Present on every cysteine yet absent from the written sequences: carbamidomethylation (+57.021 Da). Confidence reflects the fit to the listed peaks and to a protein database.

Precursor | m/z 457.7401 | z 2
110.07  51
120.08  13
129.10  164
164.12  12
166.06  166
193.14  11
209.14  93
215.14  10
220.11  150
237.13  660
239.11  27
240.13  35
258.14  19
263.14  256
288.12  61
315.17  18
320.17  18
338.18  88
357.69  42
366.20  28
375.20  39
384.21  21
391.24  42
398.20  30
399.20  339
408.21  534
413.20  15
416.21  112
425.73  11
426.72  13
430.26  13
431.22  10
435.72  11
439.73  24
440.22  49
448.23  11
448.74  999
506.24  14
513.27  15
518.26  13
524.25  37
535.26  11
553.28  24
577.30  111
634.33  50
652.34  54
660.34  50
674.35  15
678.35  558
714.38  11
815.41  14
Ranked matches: {"VHTGEKPF": 0.99}
Modified residues: none; Elemental formula: C42H63N11O12; Explained intensity: 83%; Backbone bonds with an ion: 6 of 7; Neutral mass: 913.466 Da; Order not shown by the fragments: G4-E5
Peak assignments:
110.07  51 [immonium H]
120.08  13 [immonium F]
129.10  164 [unassigned]
164.12  12 [unassigned]
166.06  166 [unassigned]
193.14  11 [unassigned]
209.14  93 [a2]
215.14  10 [unassigned]
220.11  150 [unassigned]
237.13  660 [b2]
239.11  27 [int HT]
240.13  35 [int EK-H2O]
258.14  19 [int EK]
263.14  256 [y2]
288.12  61 [int TGE]
315.17  18 [int GEK]
320.17  18 [b3-H2O]
338.18  88 [b3]
357.69  42 [unassigned]
366.20  28 [b7-H2O²⁺]
375.20  39 [b7²⁺]
384.21  21 [unassigned]
391.24  42 [y3]
398.20  30 [unassigned]
399.20  339 [y7-H2O²⁺]
408.21  534 [y7²⁺]
413.20  15 [unassigned]
416.21  112 [int TGEK]
425.73  11 [unassigned]
426.72  13 [unassigned]
430.26  13 [unassigned]
431.22  10 [unassigned]
435.72  11 [unassigned]
439.73  24 [unassigned]
440.22  49 [unassigned]
448.23  11 [unassigned]
448.74  999 [p-H2O²⁺]
506.24  14 [b5-H2O]
513.27  15 [unassigned]
518.26  13 [unassigned]
524.25  37 [b5]
535.26  11 [unassigned]
553.28  24 [unassigned]
577.30  111 [y5]
634.33  50 [b6-H2O]
652.34  54 [b6]
660.34  50 [y6-H2O]
674.35  15 [unassigned]
678.35  558 [y6]
714.38  11 [unassigned]
815.41  14 [y7]

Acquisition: Sample conditions: run type: standard. MS2 fragmentation method: HCD. No biological sample was used; the peptides were synthesised.